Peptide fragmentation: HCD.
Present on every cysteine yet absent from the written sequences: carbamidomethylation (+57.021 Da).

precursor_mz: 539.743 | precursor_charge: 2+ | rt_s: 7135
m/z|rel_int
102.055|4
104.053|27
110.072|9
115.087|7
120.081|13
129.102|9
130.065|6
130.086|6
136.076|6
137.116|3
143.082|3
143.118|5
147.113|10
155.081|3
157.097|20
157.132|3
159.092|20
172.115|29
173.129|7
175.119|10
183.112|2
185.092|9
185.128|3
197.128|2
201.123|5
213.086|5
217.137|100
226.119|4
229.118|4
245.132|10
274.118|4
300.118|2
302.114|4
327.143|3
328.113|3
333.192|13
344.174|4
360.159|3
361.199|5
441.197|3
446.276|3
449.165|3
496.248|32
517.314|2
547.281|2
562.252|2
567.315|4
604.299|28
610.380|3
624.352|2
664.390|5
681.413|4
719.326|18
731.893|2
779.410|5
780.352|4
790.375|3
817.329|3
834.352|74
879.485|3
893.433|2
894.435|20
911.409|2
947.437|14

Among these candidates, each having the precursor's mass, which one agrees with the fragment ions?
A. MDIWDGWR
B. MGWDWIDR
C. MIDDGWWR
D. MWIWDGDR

Chosen: C (MIDDGWWR). Compare the matched b and y ions: 5 for A, 2 for B, 9 for C and 2 for D.

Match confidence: 0.99
Fragment annotation: 104.053 -> imm. M | 159.092 -> imm. W | 175.119 -> y1 | 201.123 -> int ID-CO | 217.137 -> a2 | 229.118 -> int ID | 245.132 -> b2 | 344.174 -> y2-NH3 | 360.159 -> b3 | 361.199 -> y2 | 547.281 -> y3 | 604.299 -> y4 | 719.326 -> y5 | 817.329 -> y6-NH3 | 834.352 -> y6 | 947.437 -> y7